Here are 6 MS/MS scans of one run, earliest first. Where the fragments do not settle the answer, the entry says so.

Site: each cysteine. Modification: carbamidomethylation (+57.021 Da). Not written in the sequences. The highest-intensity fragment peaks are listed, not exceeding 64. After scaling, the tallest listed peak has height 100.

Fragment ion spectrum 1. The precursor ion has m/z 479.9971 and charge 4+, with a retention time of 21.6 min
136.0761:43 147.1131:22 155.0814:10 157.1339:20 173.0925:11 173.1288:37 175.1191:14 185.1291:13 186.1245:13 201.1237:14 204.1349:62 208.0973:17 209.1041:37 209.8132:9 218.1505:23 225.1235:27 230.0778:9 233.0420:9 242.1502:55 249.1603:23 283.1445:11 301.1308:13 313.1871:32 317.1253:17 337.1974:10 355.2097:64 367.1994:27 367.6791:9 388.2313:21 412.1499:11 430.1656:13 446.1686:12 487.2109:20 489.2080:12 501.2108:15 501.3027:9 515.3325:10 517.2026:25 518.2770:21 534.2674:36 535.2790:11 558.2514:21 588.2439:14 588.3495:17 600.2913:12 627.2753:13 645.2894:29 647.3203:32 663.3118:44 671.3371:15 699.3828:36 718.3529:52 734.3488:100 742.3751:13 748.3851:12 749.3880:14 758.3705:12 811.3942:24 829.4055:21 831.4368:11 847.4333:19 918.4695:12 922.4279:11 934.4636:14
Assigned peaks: no assignments
Best candidate: unknown

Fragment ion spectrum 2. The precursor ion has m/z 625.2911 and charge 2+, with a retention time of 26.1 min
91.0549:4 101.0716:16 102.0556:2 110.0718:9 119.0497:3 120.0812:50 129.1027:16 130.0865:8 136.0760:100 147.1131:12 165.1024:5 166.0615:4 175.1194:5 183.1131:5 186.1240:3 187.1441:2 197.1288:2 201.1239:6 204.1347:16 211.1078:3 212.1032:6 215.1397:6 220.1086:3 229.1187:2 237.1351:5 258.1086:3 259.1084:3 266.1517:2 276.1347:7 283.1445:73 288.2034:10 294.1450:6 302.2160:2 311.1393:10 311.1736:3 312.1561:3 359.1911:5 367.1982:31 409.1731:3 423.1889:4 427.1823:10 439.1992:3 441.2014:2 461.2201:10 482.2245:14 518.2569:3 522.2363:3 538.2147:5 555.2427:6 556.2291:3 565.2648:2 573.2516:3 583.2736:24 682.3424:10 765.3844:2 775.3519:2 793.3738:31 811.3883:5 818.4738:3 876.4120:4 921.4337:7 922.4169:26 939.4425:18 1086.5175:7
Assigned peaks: 101.0716 (imm(Q)), 120.0812 (imm(F)), 129.1027 (y1-H2O), 130.0865 (y1-NH3), 136.0760 (imm(Y)), 147.1131 (y1), 183.1131 (int. VT-H2O), 186.1240 (y2-H2O), 201.1239 (int. VT), 204.1347 (y2), 211.1078 (int. T[Formyl]V-H2O), 229.1187 (int. T[Formyl]V), 258.1086 (int. QT[Formyl]), 276.1347 (int. FQ), 283.1445 (a2), 311.1393 (b2), 367.1982 (y3), 439.1992 (b3), 461.2201 (y8-H2O²⁺), 482.2245 (y4), 565.2648 (y5-H2O), 583.2736 (y5), 682.3424 (y6), 793.3738 (y7-H2O), 811.3883 (y7), 921.4337 (y8-H2O), 922.4169 (y8-NH3), 939.4425 (y8), 1086.5175 (y9)
Best candidate: YFQT[Formyl]VTDYGK
ID confidence: very likely, 90%
Monoisotopic mass: 1248.5663 Da; Backbone bonds with an ion: 9 of 9

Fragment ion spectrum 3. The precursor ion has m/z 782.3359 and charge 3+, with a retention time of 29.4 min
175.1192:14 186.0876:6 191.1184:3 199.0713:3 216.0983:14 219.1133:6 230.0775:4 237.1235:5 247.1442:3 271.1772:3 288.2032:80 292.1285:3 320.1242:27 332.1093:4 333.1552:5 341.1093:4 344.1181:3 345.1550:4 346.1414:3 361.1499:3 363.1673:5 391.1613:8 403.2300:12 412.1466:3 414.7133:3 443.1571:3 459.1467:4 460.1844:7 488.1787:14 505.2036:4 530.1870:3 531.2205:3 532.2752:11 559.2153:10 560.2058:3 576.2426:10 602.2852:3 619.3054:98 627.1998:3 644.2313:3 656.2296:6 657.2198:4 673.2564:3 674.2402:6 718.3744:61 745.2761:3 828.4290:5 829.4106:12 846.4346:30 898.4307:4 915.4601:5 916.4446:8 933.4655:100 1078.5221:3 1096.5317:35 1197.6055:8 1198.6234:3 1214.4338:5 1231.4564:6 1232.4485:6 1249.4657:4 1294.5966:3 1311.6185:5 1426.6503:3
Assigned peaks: 175.1192 (y1), 186.0876 (int. AN), 191.1184 (int. FA-CO), 216.0983 (int. NT), 219.1133 (int. FA), 230.0775 (int. N[Deamidated]N), 271.1772 (y2-NH3), 288.2032 (y2), 292.1285 (a3), 320.1242 (b3), 332.1093 (int. SED), 333.1552 (int. FAN), 344.1181 (int. N[Deamidated]NN), 363.1673 (a4), 391.1613 (b4), 403.2300 (y3), 414.7133 (y7-H2O²⁺), 459.1467 (int. N[Deamidated]NND), 488.1787 (b5-NH3), 505.2036 (b5), 532.2752 (y4), 559.2153 (b6-NH3), 576.2426 (b6), 619.3054 (y5), 673.2564 (b7-H2O), 674.2402 (b7-NH3), 718.3744 (y6), 828.4290 (y7-H2O), 829.4106 (y7-NH3), 846.4346 (y7), 915.4601 (y8-H2O), 916.4446 (y8-NH3), 933.4655 (y8), 1078.5221 (y9-H2O), 1096.5317 (y9), 1231.4564 (b12-H2O), 1232.4485 (b12-NH3), 1249.4657 (b12), 1294.5966 (y11-NH3), 1311.6185 (y11), 1426.6503 (y12)
Best candidate: GDFANAN[Deamidated]NNDNTYSQVSEDLR
ID confidence: likely, 70%
Could also be: GDFANANN[Deamidated]NDNTYSQVSEDLR, long shot, 15%; GDFANANNN[Deamidated]DNTYSQVSEDLR, long shot, 15%

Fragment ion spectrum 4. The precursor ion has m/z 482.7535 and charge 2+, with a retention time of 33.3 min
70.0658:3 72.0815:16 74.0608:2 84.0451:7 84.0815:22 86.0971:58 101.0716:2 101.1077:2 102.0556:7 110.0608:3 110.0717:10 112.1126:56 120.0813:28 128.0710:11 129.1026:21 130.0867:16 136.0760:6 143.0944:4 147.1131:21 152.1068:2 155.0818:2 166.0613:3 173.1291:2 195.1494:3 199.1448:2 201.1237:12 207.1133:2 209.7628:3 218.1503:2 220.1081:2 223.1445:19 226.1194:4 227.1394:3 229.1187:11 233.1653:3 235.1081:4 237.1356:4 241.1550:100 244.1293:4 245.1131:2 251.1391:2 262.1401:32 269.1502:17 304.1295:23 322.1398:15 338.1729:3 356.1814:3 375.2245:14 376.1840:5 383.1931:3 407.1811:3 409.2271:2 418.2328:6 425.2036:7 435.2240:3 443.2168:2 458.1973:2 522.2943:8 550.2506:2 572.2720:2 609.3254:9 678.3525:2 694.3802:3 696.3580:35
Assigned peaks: 84.0451 (imm(E-H2O)), 84.0815 (imm(K-NH3)), 86.0971 (imm(L/I)), 101.1077 (imm(K)), 102.0556 (imm(E)), 120.0813 (imm(F)), 128.0710 (a1), 129.1026 (y1-H2O), 130.0867 (y1-NH3), 147.1131 (y1), 173.1291 (int. LS-CO), 201.1237 (int. LS), 207.1133 (int. SF-CO), 229.1187 (int. ID), 235.1081 (int. SF), 241.1550 (a2), 244.1293 (y2-H2O), 245.1131 (y2-NH3), 251.1391 (b2-H2O), 262.1401 (y2), 269.1502 (b2), 304.1295 (int. SSF-H2O), 322.1398 (int. SSF), 338.1729 (b3-H2O), 356.1814 (b3), 375.2245 (y3), 425.2036 (b4-H2O), 435.2240 (int. LSSF), 443.2168 (b4), 522.2943 (y4), 572.2720 (b5-H2O), 609.3254 (y5), 678.3525 (y6-H2O), 696.3580 (y6)
Best candidate: [Delta:H(2)C(2)]-ELSSFIDK
ID confidence: likely, 80%

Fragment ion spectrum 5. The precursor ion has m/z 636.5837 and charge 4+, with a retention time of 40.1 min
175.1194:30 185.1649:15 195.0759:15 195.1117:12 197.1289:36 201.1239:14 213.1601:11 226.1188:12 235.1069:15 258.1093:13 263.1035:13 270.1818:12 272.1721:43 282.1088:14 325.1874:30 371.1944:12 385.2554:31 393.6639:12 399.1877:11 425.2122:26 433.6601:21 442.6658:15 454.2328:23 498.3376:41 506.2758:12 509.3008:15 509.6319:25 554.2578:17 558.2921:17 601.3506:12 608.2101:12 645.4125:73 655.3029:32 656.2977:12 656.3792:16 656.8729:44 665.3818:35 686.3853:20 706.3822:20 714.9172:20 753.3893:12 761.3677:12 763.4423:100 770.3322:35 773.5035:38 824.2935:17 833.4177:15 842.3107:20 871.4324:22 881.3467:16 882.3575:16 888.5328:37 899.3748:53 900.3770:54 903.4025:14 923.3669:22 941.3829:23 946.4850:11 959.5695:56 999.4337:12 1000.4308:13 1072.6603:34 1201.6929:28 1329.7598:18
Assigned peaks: 175.1194 (y1), 195.0759 (b2-NH3), 197.1289 (int. VP), 235.1069 (int. FS), 258.1093 (int. QE), 272.1721 (y2), 325.1874 (int. PVQ), 371.1944 (int. QEL), 385.2554 (y3), 454.2328 (int. PVQE), 498.3376 (y4), 509.3008 (y13³⁺), 509.6319 (y13³⁺ 13C), 601.3506 (y10²⁺), 645.4125 (y5), 656.3792 (y11-H2O²⁺), 656.8729 (y11-NH3²⁺), 665.3818 (y11²⁺), 714.9172 (y12²⁺), 763.4423 (y13²⁺), 773.5035 (y6), 888.5328 (y7), 900.3770 (b8-H2O), 959.5695 (y8), 999.4337 (b9-H2O), 1000.4308 (b9-NH3), 1072.6603 (y9), 1201.6929 (y10), 1329.7598 (y11)
Best candidate: NPN[Deamidated]GYHFSVPVQELADKFIIPR via the M+1 peak
ID confidence: very likely, 85%
Could also be: N[Deamidated]PNGYHFSVPVQELADKFIIPR via the M+1 peak, long shot, 5%
Monoisotopic mass: 2541.3016 Da; Backbone bonds with an ion: 13 of 21

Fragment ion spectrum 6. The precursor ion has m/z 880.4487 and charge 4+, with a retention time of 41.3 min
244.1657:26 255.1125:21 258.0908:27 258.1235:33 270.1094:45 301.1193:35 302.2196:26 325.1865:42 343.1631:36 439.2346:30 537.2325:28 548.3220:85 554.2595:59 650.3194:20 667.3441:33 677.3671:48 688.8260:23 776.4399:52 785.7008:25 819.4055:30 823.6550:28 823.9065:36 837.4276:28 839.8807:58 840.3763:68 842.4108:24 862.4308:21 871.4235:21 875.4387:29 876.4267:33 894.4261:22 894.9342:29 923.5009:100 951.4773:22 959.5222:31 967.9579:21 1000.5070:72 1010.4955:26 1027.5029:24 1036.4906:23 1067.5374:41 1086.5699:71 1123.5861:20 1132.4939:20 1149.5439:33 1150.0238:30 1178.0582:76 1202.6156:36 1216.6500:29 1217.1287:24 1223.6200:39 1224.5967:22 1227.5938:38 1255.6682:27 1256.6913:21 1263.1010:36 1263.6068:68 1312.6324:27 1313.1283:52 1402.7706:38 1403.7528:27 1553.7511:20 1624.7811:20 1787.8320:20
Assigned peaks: 325.1865 (int. LPN), 343.1631 (int. LND), 439.2346 (int. PNLN), 548.3220 (y4), 554.2595 (int. PNLND), 667.3441 (int. PNLNDI), 677.3671 (y5), 776.4399 (y6), 785.7008 (y19³⁺), 842.4108 (y21³⁺), 875.4387 (y22³⁺), 894.4261 (y14²⁺), 894.9342 (y14²⁺ 13C), 923.5009 (y7), 951.4773 (y24³⁺), 967.9579 (y15²⁺), 1027.5029 (y16-H2O²⁺), 1036.4906 (y16²⁺), 1086.5699 (y8), 1149.5439 (y18²⁺), 1178.0582 (y19²⁺), 1223.6200 (y9), 1227.5938 (y20²⁺), 1263.1010 (y21²⁺), 1263.6068 (y21²⁺ 13C), 1312.6324 (y22²⁺), 1313.1283 (y22²⁺ 13C), 1553.7511 (y12), 1624.7811 (y13), 1787.8320 (y14)
Best candidate: LLPNLNDIVAVGPEHFYATNDHYFVEPYLR via the M+2 peak
ID confidence: very likely, 95%
Monoisotopic mass: 3515.7514 Da; Backbone bonds with an ion: 17 of 29; Protein match: Paraoxonase (PON1, A0A452QQ23)

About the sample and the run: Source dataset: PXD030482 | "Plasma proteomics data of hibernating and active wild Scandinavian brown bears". Material from Ursus arctos arctos was analysed. Experimental condition: material: blood plasma (EDTA); extract: 50K MWCO filter permeate. Protease for the digest: trypsin. Acquisition: HCD on Q Exactive HF.